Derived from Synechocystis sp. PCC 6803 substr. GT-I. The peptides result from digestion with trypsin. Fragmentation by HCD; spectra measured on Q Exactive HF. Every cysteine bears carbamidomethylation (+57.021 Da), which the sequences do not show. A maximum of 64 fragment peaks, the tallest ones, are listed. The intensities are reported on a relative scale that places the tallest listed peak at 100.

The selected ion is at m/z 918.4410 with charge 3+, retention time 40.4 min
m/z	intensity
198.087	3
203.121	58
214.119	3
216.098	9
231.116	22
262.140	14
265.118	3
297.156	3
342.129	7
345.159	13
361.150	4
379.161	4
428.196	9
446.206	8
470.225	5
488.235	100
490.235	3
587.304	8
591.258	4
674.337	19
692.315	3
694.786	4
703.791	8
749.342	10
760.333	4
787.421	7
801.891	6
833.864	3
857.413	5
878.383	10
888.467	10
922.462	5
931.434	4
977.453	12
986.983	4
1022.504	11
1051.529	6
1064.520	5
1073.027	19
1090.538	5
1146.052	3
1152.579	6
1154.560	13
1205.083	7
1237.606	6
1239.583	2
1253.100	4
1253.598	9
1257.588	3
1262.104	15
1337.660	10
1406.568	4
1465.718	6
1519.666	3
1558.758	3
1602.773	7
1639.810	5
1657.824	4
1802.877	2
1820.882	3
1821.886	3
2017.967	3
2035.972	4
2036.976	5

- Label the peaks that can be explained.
  262.140 -> y2+ +DK; 488.235 -> y4+ +PE; 587.304 -> y5+ +V; 674.337 -> y6+ +S; 787.421 -> y7+ +I; 888.467 -> y8+ +T; 1051.529 -> y9+ +Y; 1152.579 -> y10+ +T; 1337.660 -> y12+ +GQ; 1465.718 -> y13+ +Q; 1602.773 -> y14+ +H; 801.891 -> y14++; 922.462 -> y16++ +IQ; 986.983 -> y17++ +E; 1022.504 -> y18++ +A; 1073.027 -> y19++ +T; 1154.560 -> y20++ +Y; 1205.083 -> y21++ +T; 1262.104 -> y22++ +N; 231.116 -> b2+ +MV; 345.159 -> b3+ +N; 446.206 -> b4+ +T; 470.225 -> y4-H2O+; 857.413 -> y15-NH3++; 1064.520 -> y19-NH3++; 1146.052 -> y20-NH3++; 1253.100 -> y22-H2O++; 1253.598 -> y22-NH3++; 428.196 -> b4-H2O+; 591.258 -> b5-H2O+; 203.121 -> a2+; 198.087 -> int NT-H2O; 214.119 -> int VN; 216.098 -> int NT; 265.118 -> int TY; 342.129 -> int PED; 361.150 -> int NTY-H2O; 379.161 -> int NTY

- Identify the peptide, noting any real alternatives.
  MVNTYTAEIQHQGQTYTISVPEDK
Est. probability: 99%